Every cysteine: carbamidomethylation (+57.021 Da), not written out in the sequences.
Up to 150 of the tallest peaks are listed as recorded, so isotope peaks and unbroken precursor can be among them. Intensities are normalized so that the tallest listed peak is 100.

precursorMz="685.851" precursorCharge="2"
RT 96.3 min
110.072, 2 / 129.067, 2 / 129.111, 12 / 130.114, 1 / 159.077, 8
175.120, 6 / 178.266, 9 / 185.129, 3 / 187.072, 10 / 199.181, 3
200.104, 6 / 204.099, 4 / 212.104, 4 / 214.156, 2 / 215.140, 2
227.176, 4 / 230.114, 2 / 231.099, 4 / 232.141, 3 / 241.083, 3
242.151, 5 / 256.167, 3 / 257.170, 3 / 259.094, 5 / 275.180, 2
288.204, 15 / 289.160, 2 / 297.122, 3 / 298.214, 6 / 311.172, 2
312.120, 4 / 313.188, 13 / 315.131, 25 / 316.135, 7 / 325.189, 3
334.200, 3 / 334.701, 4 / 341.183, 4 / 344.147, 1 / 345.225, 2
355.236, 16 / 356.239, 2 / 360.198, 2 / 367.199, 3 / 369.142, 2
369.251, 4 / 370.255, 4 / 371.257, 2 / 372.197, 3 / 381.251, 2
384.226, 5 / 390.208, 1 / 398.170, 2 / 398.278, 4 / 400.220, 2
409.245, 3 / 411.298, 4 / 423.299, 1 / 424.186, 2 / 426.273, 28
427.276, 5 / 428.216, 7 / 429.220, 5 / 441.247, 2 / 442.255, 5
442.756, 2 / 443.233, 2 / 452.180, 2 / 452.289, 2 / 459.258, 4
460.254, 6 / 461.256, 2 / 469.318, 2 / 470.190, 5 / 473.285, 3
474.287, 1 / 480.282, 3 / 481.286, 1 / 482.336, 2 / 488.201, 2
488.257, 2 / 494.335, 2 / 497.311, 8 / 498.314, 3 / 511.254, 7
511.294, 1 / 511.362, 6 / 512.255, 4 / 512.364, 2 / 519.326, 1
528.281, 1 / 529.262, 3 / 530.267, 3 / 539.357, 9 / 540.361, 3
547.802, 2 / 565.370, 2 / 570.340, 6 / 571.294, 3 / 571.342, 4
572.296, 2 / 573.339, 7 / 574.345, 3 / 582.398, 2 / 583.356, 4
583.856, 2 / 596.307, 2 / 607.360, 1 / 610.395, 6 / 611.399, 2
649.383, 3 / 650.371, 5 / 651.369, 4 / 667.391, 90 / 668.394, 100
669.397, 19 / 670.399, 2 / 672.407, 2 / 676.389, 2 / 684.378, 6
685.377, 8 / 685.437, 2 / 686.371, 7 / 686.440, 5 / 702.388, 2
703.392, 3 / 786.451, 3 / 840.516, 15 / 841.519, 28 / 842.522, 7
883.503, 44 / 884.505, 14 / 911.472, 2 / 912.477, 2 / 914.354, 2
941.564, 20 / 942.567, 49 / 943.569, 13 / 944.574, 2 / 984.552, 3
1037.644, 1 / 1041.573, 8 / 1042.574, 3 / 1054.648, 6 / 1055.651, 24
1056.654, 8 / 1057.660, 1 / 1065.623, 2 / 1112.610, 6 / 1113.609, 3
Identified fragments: 175.120 y1 +R, 288.204 y2 +I, 460.254 y4 +GD, 573.339 y5 +I, 672.407 y6 +V, 786.451 y7 +N, 883.503 y8 +P, 442.255 y8++, 984.552 y9 +T, 1041.573 y10 +G, 1112.610 y11 +A, 259.094 b2 +EE, 488.201 b5 +AGT, 547.802 y11-H2O++, 241.083 b2-H2O, 312.120 b3-H2O, 369.142 b4-H2O, 470.190 b5-H2O, 231.099 a2, 442.756 y8++ M+1, 461.256 y4 M+1, 574.345 y5 M+1, 884.505 y8 M+1, 1042.574 y10 M+1, 1113.609 y11 M+1
Match: EEAGTPNVIGDIR
Assignment confidence: high, 99%
Modified residues: none; Elemental formula: C57H95N17O22; Calculated monoisotopic mass: 1369.6838 Da; Explained intensity: 16%; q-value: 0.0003; Protein: Hypothetical conserved protein (RHE_PE00221, Q2K0L2); Precursor neutral mass: 1369.687 Da

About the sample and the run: The sample was obtained from Rhizobium etli CFN 42. Experimental condition: strain: CFN42; material: bacteroids from root nodules; setting: symbiosis with Phaseolus vulgaris; time: 18 days post-inoculation. Digestion of the proteins employed trypsin. Recorded with HCD fragmentation (instrument: LTQ).